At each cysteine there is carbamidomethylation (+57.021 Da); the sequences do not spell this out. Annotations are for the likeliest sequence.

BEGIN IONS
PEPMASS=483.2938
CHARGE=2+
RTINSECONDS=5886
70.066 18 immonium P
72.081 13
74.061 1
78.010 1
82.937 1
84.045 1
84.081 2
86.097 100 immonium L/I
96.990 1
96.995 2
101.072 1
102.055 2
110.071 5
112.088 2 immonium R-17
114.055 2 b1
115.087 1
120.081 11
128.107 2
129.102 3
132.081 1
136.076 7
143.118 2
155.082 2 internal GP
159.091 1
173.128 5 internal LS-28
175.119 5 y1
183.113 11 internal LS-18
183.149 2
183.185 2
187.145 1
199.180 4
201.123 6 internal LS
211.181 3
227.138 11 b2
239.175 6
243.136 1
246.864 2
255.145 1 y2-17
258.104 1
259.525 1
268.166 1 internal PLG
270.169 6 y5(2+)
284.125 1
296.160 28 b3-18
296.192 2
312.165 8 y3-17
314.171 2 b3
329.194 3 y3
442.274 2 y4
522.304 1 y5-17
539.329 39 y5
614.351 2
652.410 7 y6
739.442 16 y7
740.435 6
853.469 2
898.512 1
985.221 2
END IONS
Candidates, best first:
1) [Acetyl]-ALSLPLGPR (confidence 0.99)
Modifications: acetylation on the N-terminus; Mass error: +2.6 ppm; Bonds covered: 7 of 8; Protein match: Nesprin-4 (SYNE4, Q8N205); Residues the ladder does not order: G7-P8

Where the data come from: Sample organism: Homo sapiens. Experimental condition: strain: VM-CUB-1; material: cultured cells; genotype: empty vector control; health: urothelial carcinoma; medium: DMEM GlutaMAX with 10% fetal calf serum. Digestion of the proteins employed trypsin. Data were collected with HCD fragmentation on Q Exactive.